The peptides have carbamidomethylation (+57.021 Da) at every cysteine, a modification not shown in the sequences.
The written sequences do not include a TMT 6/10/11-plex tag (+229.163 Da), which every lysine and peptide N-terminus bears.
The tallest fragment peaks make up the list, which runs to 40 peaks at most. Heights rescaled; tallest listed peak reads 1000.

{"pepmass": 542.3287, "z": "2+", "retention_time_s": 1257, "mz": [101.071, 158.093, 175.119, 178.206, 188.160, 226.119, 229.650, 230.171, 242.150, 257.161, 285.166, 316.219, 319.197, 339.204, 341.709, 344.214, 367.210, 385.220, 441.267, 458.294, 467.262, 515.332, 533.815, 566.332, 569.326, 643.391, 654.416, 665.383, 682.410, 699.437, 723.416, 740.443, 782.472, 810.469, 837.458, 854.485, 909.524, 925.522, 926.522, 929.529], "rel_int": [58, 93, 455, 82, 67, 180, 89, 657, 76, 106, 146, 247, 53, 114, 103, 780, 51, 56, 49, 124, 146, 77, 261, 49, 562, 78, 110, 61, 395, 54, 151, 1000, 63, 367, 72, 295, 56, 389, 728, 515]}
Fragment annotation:
y1 +R	175.119
y4 +LQV	515.332
y5 +Q	643.391
y6 +P	740.443
b1 +N	344.214
b2 +P	441.267
b3 +Q	569.326
b4 +L	682.410
b5 +Q	810.469
y1-NH3	158.093
y2-NH3	257.161
y3-NH3	385.220
y6-NH3	723.416
b4-NH3	665.383
a1	316.219
a4	654.416
a5	782.472
p-NH3++	533.815
int PQ	226.119
int QL	242.150
int PQL	339.204
int PQLQ	467.262
int PQLQV	566.332
Imm-Q	101.071
tag ion	230.171
Match: NPQLQVR, 0.99
Chemical formula: C44[13C]4H83N14[15N]O13
Precursor error: +2.7 ppm
Explained intensity: 69%
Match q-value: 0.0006
From protein: Inter-alpha-trypsin inhibitor heavy chain 4 (ITIH4, A0ABI7XZM6)
Species: Felis catus
Observed mass: 1082.643 Da
Order taken from the database: none

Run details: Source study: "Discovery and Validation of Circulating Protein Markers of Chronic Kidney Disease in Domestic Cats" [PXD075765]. The sample was taken from Felis catus. Digestion: trypsin. Instrument for these spectra: Orbitrap Fusion Lumos.